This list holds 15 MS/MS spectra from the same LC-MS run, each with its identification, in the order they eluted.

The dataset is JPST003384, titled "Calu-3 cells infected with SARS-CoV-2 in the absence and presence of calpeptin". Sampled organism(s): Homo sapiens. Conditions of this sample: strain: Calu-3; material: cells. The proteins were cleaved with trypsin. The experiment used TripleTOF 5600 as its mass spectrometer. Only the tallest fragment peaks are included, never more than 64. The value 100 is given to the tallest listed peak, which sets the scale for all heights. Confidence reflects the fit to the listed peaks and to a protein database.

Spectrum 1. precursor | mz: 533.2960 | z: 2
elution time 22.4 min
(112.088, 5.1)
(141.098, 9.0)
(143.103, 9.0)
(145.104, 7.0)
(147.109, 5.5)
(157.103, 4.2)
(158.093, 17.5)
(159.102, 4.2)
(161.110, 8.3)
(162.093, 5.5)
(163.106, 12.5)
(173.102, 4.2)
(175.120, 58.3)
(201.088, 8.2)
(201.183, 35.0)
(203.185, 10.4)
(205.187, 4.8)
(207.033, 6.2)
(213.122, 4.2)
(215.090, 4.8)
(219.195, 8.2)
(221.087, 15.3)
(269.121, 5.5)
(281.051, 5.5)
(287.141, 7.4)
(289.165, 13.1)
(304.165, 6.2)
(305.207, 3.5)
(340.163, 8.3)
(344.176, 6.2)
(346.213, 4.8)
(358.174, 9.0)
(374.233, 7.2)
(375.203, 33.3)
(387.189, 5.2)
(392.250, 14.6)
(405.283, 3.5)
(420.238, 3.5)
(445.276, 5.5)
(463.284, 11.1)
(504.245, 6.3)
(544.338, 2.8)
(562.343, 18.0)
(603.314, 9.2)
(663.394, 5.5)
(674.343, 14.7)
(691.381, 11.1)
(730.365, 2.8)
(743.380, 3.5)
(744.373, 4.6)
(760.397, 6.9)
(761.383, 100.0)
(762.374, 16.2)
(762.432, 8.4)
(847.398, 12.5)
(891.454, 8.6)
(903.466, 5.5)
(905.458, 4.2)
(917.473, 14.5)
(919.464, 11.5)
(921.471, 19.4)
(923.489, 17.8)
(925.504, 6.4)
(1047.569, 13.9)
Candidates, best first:
1. (itraq8)-SAVEAER (0.99)
Monoisotopic mass: 1064.5769 Da
Annotated peaks: [(112.088, "immonium R-NH3"), (158.093, "y1-NH3"), (175.120, "y1"), (287.141, "y2-NH3"), (304.165, "y2"), (358.174, "y3-NH3"), (375.203, "y3"), (392.250, "b1"), (445.276, "b2-H2O"), (463.284, "b2"), (504.245, "y4"), (544.338, "b3-H2O"), (562.343, "b3"), (603.314, "y5"), (674.343, "y6"), (691.381, "b4"), (762.432, "b5")]

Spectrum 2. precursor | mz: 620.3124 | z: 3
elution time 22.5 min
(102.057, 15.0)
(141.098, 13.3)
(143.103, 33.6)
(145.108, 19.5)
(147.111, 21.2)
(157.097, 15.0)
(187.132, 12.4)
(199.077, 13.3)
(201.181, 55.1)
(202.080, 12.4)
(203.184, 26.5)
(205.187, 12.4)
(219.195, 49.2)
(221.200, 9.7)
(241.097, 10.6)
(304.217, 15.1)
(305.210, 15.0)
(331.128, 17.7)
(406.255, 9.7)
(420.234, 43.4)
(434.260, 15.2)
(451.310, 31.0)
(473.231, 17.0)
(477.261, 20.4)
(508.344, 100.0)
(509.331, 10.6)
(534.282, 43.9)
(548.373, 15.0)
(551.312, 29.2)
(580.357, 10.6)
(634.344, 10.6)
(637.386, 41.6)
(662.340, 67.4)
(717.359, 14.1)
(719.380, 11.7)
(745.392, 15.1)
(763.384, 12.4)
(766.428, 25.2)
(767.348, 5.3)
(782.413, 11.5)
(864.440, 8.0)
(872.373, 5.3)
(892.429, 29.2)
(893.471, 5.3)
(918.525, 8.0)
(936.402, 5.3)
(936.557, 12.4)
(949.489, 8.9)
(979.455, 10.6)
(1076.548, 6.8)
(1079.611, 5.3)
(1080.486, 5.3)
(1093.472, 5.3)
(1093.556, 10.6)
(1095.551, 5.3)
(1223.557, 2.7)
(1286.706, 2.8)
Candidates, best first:
1. (itraq8)-DGGQTESNEEGK(itraq8) (0.99)
Monoisotopic mass: 1857.9166 Da
Annotated peaks: [(202.080, "int. SN"), (305.210, "whole tag"), (420.234, "b1"), (451.310, "y1"), (477.261, "b2"), (508.344, "y2"), (534.282, "b3"), (634.344, "a4"), (637.386, "y3"), (662.340, "b4"), (745.392, "b5-H2O"), (763.384, "b5"), (766.428, "y4"), (864.440, "a6"), (892.429, "b6"), (949.489, "y6-H2O"), (979.455, "b7")]

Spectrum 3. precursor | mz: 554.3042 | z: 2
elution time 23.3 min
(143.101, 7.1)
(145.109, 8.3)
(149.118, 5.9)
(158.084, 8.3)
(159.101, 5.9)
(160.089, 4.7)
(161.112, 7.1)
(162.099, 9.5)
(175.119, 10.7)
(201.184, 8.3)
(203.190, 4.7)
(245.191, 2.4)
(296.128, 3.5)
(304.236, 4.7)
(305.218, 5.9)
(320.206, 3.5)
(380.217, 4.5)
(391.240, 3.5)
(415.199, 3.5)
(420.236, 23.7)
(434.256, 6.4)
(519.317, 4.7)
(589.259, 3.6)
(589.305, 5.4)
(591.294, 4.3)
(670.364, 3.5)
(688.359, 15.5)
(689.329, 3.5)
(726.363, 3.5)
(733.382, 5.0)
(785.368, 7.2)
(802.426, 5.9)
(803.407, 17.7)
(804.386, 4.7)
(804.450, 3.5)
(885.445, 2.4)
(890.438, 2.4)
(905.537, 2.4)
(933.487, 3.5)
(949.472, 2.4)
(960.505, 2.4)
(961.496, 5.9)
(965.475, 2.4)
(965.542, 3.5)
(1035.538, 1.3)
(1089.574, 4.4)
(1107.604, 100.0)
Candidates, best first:
1. (itraq8)-DVPSTER (0.95)
Monoisotopic mass: 1106.5875 Da
Annotated peaks: [(175.119, "y1"), (420.236, "b1"), (519.317, "b2"), (589.305, "y5"), (670.364, "y6-H2O"), (688.359, "y6"), (804.450, "b5"), (933.487, "b6"), (1107.604, "precursor")]

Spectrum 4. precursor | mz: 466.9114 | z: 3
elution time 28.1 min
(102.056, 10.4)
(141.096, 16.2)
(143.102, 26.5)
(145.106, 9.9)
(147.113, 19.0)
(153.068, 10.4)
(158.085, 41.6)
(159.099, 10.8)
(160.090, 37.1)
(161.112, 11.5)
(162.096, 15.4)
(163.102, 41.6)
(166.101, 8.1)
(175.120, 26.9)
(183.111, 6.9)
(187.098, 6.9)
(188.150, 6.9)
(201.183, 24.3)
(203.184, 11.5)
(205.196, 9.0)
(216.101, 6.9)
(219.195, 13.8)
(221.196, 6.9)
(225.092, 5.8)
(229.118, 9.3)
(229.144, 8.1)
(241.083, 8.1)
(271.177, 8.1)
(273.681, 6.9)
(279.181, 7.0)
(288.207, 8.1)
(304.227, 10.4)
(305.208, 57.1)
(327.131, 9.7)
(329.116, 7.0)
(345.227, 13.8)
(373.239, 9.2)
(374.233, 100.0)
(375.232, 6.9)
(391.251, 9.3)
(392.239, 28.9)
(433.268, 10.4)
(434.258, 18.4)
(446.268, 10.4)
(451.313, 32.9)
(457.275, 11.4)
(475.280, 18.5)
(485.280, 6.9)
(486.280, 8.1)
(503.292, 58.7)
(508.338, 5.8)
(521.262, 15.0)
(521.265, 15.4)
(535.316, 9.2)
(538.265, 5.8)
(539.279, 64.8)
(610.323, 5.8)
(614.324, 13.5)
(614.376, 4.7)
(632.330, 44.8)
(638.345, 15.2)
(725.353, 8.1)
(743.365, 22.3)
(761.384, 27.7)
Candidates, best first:
1. (itraq8)-SM(ox)VEEGTGLR (0.99)
Monoisotopic mass: 1397.7127 Da
Annotated peaks: [(102.056, "immonium E"), (175.120, "y1"), (271.177, "y2-NH3"), (288.207, "y2"), (345.227, "y3"), (392.239, "b1"), (446.268, "y4"), (475.280, "b2-CH4SO"), (485.280, "y5-H2O"), (503.292, "y5"), (521.265, "b2-H2O"), (539.279, "b2"), (614.324, "y6-H2O"), (632.330, "y6"), (638.345, "b3"), (743.365, "y7-H2O"), (761.384, "y7")]

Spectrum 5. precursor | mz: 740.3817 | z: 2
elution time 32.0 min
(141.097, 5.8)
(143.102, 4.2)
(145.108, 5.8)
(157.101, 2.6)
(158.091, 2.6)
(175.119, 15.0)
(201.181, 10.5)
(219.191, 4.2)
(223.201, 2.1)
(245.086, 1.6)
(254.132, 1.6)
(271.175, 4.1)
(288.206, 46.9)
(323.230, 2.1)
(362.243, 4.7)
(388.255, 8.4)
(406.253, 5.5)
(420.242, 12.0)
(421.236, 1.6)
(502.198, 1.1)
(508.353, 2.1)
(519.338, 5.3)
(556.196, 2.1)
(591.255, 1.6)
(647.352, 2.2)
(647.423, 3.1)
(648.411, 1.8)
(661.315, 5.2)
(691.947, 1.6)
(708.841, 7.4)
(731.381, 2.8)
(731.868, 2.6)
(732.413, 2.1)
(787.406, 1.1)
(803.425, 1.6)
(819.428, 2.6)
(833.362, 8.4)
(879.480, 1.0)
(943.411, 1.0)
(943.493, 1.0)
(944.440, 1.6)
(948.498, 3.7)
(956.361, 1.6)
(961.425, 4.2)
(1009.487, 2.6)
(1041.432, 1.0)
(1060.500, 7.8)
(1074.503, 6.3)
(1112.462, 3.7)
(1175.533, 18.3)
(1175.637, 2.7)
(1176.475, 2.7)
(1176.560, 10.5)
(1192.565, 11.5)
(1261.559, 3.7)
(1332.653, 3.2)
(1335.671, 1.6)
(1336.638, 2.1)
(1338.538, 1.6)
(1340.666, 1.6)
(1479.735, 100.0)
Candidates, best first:
1. (itraq8)-TIQGDEEDLR (0.99)
Monoisotopic mass: 1478.7520 Da
Annotated peaks: [(158.091, "y1-NH3"), (175.119, "y1"), (271.175, "y2-NH3"), (288.206, "y2"), (406.253, "b1"), (519.338, "b2"), (661.315, "y5"), (731.381, "precursor-H2O++"), (731.868, "precursor-NH3++"), (833.362, "y7"), (943.411, "y8-H2O"), (948.498, "b6"), (961.425, "y8"), (1060.500, "b7-NH3"), (1074.503, "y9"), (1175.533, "b8-NH3"), (1192.565, "b8")]

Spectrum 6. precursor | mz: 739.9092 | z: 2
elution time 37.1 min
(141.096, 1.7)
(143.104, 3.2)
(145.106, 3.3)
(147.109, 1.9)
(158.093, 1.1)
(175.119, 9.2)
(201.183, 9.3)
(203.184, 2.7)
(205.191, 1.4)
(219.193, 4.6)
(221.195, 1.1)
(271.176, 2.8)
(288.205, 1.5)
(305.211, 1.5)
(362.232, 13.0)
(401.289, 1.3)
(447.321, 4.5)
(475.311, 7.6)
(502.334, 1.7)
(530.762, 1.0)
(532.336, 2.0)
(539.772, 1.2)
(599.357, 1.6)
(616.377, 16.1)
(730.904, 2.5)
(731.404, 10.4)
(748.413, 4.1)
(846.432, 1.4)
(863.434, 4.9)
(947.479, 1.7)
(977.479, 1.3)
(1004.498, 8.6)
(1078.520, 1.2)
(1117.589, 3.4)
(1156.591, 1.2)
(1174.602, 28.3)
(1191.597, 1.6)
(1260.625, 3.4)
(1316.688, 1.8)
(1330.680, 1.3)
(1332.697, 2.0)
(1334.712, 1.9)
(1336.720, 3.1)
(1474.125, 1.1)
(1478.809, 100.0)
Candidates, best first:
1. (itraq8)-GLGTDDNTLIR (0.99)
Monoisotopic mass: 1477.8043 Da
Annotated peaks: [(158.093, "y1-NH3"), (175.119, "y1"), (271.176, "y2-NH3"), (288.205, "y2"), (305.211, "whole tag"), (362.232, "b1"), (401.289, "y3"), (447.321, "a2"), (475.311, "b2"), (502.334, "y4"), (532.336, "b3"), (599.357, "y5-NH3"), (616.377, "y5"), (730.904, "precursor-H2O++"), (731.404, "y6"), (748.413, "b5"), (846.432, "y7"), (863.434, "b6"), (947.479, "y8"), (977.479, "b7"), (1004.498, "y9"), (1078.520, "b8"), (1117.589, "y10"), (1174.602, "b9-NH3"), (1191.597, "b9"), (1478.809, "precursor")]

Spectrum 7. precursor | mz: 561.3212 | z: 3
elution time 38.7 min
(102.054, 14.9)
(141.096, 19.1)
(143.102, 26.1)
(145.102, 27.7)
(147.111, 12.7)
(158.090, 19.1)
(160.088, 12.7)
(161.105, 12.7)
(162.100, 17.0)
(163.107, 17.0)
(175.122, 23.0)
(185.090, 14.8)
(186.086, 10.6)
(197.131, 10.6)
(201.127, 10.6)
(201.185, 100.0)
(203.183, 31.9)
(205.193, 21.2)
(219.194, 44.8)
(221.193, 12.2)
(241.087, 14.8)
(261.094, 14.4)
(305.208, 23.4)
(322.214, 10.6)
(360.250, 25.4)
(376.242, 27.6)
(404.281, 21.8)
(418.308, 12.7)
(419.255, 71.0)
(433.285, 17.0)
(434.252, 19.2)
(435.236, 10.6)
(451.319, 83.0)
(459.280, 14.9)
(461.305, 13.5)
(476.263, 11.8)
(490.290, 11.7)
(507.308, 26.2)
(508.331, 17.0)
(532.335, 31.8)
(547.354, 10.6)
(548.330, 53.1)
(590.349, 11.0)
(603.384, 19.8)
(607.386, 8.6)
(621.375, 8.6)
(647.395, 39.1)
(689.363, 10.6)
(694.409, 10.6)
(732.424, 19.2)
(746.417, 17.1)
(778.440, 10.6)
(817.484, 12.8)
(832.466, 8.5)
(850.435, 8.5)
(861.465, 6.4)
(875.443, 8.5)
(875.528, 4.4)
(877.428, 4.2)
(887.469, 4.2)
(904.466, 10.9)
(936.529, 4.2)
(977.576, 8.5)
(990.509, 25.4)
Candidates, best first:
1. (itraq8)-VGAAEEELQK(itraq8) (0.99)
Monoisotopic mass: 1680.9508 Da
Annotated peaks: [(102.054, "immonium E"), (404.281, "b1"), (451.319, "y1"), (461.305, "b2"), (532.335, "b3"), (603.384, "b4"), (732.424, "b5"), (861.465, "b6"), (990.509, "b7")]

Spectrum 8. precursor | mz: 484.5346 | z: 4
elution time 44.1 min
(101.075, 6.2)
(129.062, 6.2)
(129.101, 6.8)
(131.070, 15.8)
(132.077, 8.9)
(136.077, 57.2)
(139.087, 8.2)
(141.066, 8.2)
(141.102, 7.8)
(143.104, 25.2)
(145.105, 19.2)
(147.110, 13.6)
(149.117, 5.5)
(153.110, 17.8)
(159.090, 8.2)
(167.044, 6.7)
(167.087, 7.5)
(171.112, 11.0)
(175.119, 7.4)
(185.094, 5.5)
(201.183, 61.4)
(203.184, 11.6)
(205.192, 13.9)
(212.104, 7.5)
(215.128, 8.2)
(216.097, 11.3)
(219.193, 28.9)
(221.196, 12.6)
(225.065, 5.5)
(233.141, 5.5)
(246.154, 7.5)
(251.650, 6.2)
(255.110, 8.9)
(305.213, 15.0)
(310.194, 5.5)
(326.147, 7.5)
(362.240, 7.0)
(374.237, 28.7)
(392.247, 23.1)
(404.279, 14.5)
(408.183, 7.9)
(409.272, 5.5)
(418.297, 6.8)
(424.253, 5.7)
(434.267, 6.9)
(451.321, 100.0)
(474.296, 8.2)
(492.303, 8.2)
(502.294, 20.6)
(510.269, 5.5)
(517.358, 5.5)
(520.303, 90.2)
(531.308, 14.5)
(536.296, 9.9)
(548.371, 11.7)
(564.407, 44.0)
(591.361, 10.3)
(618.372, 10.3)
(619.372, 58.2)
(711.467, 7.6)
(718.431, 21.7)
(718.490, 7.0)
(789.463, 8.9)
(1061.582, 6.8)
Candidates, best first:
1. (itraq8)-SQVVAGTNYFIK(itraq8) (0.99)
Monoisotopic mass: 1934.1087 Da
Annotated peaks: [(136.077, "immonium Y"), (171.112, "int. VA"), (216.097, "int. TN"), (305.213, "whole tag"), (392.247, "b1"), (451.321, "y1"), (492.303, "a2"), (502.294, "b2-H2O"), (520.303, "b2"), (564.407, "y2"), (619.372, "b3"), (711.467, "y3"), (718.431, "b4"), (789.463, "b5"), (1061.582, "b8")]

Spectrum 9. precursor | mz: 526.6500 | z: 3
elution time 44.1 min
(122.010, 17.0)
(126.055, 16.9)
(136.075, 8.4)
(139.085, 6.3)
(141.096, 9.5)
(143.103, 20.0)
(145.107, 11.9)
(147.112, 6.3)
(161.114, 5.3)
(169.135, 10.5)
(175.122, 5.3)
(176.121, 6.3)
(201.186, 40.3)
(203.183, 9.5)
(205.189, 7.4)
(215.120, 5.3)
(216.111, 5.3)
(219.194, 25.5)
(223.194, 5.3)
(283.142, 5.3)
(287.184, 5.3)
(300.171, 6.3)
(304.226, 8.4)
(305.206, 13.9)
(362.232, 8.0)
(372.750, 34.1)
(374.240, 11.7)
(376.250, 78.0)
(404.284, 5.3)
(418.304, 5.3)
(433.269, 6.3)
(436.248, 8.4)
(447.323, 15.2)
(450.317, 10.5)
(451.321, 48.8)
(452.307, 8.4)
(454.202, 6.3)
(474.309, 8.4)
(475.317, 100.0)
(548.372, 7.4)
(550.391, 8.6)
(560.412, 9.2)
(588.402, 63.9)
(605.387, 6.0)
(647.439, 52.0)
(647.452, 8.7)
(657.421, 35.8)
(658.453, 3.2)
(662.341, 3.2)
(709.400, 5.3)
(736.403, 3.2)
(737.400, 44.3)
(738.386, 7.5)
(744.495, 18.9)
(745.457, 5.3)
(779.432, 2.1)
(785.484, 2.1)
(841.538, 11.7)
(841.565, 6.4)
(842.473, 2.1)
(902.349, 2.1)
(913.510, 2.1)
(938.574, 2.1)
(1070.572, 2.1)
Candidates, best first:
1. (itraq8)-AVLC(mmts)PPPVK(itraq8) (0.99)
Monoisotopic mass: 1576.9295 Da
Annotated peaks: [(372.750, "y4++"), (376.250, "b1"), (447.323, "a2"), (451.321, "y1"), (475.317, "b2"), (550.391, "y2"), (560.412, "a3"), (588.402, "b3"), (647.439, "y3"), (709.400, "a4"), (737.400, "b4"), (744.495, "y4"), (841.538, "y5")]

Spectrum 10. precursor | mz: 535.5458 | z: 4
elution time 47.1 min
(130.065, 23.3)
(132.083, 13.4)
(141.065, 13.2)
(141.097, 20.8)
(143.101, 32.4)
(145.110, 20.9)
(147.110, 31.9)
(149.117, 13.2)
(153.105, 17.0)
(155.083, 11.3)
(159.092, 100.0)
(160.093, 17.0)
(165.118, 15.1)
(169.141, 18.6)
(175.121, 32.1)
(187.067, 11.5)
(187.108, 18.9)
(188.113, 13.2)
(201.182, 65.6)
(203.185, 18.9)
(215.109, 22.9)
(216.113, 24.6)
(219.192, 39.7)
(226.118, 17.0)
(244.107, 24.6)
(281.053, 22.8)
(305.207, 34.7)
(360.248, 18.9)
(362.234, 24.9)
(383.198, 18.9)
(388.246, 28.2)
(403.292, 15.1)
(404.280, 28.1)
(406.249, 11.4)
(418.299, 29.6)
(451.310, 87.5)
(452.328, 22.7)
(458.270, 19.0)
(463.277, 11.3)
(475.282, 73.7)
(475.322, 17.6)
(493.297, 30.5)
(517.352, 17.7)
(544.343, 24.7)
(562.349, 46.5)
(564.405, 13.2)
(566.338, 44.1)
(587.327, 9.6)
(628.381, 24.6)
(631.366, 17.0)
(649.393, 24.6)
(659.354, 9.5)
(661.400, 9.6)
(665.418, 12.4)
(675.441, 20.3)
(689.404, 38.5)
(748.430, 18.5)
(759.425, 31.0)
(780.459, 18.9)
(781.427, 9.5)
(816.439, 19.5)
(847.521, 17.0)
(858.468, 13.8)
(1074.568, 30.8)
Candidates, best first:
1. (itraq8)-TSPVADAAGWVDVDK(itraq8) (0.90)
Monoisotopic mass: 2138.1469 Da
Annotated peaks: [(159.092, "immonium W"), (451.310, "y1"), (475.282, "b2-H2O"), (493.297, "b2"), (562.349, "a3"), (566.338, "y2"), (665.418, "y3"), (689.404, "b4"), (1074.568, "b9")]

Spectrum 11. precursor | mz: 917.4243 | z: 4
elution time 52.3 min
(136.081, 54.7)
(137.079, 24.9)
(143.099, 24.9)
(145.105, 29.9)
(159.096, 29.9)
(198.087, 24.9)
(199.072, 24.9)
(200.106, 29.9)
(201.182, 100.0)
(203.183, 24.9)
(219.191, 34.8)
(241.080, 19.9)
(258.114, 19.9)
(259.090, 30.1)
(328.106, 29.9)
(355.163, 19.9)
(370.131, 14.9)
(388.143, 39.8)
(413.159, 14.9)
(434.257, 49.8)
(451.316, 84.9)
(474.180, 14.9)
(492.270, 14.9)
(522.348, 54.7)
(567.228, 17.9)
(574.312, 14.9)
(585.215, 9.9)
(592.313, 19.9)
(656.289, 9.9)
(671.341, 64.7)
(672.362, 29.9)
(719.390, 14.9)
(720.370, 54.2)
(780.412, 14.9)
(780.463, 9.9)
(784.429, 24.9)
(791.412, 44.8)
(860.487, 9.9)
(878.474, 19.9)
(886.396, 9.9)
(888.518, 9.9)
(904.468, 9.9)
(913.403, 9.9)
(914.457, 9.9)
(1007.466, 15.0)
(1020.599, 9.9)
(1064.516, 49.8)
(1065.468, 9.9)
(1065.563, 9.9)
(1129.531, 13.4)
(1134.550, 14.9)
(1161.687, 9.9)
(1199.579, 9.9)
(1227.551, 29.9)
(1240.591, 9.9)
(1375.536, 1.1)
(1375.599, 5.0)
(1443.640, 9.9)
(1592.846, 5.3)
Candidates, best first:
1. (itraq8)-EGTQASEGYFSQSQEEEFAQSEELC(mmts)AK(itraq8) (0.90)
Monoisotopic mass: 3665.6599 Da
Annotated peaks: [(434.257, "b1"), (451.316, "y1"), (474.180, "int. SQEE"), (522.348, "y2"), (574.312, "b3-H2O"), (592.313, "b3"), (671.341, "y3"), (720.370, "b4"), (784.429, "y4"), (791.412, "b5"), (1007.466, "b7"), (1064.516, "b8"), (1129.531, "y7"), (1227.551, "b9"), (1240.591, "y8-NH3"), (1443.640, "b11-H2O")]

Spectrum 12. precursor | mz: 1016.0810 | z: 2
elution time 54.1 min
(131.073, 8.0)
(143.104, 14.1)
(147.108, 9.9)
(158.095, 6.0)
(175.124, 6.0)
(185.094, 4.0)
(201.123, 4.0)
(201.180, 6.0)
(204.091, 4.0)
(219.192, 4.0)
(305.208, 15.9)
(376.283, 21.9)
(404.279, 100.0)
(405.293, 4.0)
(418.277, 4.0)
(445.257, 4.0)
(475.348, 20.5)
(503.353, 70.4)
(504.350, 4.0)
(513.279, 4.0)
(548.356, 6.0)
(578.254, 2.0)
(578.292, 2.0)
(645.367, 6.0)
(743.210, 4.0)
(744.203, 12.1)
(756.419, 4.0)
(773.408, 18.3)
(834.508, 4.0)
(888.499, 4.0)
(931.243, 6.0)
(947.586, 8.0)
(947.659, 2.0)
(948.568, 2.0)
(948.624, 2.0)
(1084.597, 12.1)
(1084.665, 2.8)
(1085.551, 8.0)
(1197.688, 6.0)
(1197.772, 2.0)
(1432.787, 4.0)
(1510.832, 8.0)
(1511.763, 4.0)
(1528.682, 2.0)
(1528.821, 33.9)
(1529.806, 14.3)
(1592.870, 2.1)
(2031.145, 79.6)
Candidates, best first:
1. (itraq8)-VVPSFLPVDQGGSLVGR (0.90)
Monoisotopic mass: 2030.1467 Da
Annotated peaks: [(158.095, "y1-NH3"), (185.094, "int. PS"), (201.123, "int. SL"), (376.283, "a1"), (404.279, "b1"), (475.348, "a2"), (503.353, "b2"), (645.367, "y7"), (834.508, "b5"), (947.586, "b6"), (1511.763, "y15-NH3"), (1528.821, "y15")]

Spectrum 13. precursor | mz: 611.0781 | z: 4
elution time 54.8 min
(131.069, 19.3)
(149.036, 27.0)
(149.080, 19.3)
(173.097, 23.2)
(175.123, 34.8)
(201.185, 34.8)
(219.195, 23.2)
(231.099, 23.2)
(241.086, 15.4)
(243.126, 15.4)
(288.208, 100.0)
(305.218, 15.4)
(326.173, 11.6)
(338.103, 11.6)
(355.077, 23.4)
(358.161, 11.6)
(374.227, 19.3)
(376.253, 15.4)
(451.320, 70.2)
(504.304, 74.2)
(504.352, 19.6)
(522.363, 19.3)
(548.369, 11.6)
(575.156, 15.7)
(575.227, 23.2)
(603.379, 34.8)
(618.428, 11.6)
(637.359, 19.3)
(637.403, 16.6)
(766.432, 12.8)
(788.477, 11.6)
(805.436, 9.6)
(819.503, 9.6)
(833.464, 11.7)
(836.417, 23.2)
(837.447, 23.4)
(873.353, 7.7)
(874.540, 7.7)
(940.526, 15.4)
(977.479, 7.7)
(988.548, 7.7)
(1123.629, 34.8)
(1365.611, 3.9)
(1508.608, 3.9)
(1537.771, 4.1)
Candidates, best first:
1. (itraq8)-AQVTELEDELTAAEDAK(itraq8) (0.99)
Monoisotopic mass: 2440.2794 Da
Annotated peaks: [(358.161, "int. LED"), (376.253, "b1"), (451.320, "y1"), (504.304, "b2"), (522.363, "y2"), (603.379, "b3"), (766.432, "y4"), (833.464, "b5"), (837.447, "y5")]

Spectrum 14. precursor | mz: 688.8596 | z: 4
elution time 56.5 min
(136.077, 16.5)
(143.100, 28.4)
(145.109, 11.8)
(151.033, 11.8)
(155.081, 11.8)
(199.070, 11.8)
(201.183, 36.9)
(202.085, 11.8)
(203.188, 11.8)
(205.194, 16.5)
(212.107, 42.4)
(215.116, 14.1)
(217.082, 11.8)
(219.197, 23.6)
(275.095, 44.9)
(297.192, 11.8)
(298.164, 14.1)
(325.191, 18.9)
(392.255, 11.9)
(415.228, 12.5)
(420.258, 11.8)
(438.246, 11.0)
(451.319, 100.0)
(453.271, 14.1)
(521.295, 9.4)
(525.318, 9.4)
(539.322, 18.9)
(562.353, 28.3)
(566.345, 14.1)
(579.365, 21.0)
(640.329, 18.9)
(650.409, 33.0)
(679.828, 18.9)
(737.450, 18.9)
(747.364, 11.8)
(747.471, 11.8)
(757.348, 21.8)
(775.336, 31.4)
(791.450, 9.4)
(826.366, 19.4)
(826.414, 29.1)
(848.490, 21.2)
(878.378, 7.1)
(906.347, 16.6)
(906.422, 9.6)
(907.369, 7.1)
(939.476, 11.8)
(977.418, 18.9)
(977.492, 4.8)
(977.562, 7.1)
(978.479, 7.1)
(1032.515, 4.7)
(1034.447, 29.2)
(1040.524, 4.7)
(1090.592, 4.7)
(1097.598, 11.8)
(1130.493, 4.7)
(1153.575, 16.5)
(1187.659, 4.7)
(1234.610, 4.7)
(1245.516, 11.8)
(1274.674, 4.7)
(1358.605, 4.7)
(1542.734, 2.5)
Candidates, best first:
1. (itraq8)-SFC(mmts)SMAGPNLIAIGSSESAQK(itraq8) (0.90)
Monoisotopic mass: 2751.3855 Da
Annotated peaks: [(451.319, "y1"), (521.295, "b2-H2O"), (539.322, "b2"), (562.353, "y2-NH3"), (650.409, "y3"), (737.450, "y4"), (775.336, "b4"), (848.490, "y5-H2O"), (977.418, "b6"), (1034.447, "b7"), (1245.516, "b9"), (1358.605, "b10"), (1542.734, "b12")]

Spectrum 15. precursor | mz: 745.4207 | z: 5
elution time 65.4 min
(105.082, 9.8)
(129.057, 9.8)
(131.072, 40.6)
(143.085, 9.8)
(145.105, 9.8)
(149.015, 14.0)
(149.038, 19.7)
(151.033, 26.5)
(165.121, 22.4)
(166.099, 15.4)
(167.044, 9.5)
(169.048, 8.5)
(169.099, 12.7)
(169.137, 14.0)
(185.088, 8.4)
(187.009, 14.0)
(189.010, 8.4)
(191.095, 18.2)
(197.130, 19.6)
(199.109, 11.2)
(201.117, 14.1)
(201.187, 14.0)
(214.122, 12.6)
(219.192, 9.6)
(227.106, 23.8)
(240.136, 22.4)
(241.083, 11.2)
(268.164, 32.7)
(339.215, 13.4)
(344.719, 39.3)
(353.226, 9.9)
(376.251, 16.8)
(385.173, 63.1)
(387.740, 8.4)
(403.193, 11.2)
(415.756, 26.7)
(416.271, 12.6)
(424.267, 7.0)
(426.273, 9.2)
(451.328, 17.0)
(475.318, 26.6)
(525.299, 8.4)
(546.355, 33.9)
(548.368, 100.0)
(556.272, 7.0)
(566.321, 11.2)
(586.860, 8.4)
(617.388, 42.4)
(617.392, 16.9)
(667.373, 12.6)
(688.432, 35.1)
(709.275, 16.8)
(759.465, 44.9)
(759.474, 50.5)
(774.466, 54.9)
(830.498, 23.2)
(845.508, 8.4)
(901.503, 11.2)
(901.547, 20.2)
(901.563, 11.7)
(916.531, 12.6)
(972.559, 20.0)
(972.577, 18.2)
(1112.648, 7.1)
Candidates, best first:
1. (itraq8)-AVAAAAAAAVTPAAIAAATTTLAQEEPVAAPEPK(itraq8) (0.90)
Monoisotopic mass: 3722.0716 Da
Annotated peaks: [(240.136, "int. PAA"), (268.164, "int. PVA"), (339.215, "y3++"), (376.251, "b1"), (387.740, "y4++"), (475.318, "b2"), (546.355, "b3"), (548.368, "y2"), (617.392, "b4"), (688.432, "b5"), (759.465, "b6"), (774.466, "y4"), (830.498, "b7"), (845.508, "y5"), (901.547, "b8"), (916.531, "y6"), (972.577, "b9"), (1112.648, "y8")]